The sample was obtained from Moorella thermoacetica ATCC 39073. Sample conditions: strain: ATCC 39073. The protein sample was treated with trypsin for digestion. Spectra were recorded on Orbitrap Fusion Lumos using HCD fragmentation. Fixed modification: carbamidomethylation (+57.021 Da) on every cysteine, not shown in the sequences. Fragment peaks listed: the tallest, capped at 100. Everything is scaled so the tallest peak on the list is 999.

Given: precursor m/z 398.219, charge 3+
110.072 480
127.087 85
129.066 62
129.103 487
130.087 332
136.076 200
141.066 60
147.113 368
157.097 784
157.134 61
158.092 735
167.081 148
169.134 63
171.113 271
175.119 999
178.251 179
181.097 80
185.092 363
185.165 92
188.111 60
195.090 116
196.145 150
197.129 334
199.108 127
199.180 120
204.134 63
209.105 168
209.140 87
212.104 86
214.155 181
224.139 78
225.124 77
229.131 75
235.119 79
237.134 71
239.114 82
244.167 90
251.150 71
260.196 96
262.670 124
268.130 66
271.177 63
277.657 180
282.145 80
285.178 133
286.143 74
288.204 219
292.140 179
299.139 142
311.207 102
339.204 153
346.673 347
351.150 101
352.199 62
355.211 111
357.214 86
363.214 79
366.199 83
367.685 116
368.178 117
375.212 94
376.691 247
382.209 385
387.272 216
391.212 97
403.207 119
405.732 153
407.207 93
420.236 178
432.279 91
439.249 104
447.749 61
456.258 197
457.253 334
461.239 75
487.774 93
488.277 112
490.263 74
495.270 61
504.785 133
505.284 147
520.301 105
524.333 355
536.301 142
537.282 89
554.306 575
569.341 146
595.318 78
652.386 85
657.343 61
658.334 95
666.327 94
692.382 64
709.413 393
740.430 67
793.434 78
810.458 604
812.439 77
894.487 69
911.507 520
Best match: PSPTTGQHVLR (prob. 99%)
Modified residues: none
Chemical formula: C51H85N17O16
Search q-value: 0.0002
Fragment ions:
imm(H) 110.072
a2 157.097
y1-NH3 158.092
b2-H2O 167.081
internal PT-CO 171.113
y1 175.119
internal PT-H2O 181.097
b2 185.092
internal PT 199.108
internal HV-CO 209.140
internal HV 237.134
y4²⁺ 262.670
y2-NH3 271.177
b3 282.145
y2 288.204
y6²⁺ 355.211
y3 387.272
y7²⁺ 405.732
y8-NH3²⁺ 447.749
y8²⁺ 456.258
y9²⁺ 504.785
y9²⁺ isotope 505.284
y4 524.333
y5 652.386
y6-NH3 692.382
y6 709.413
y7-NH3 793.434
y7 810.458
y8-NH3 894.487
y8 911.507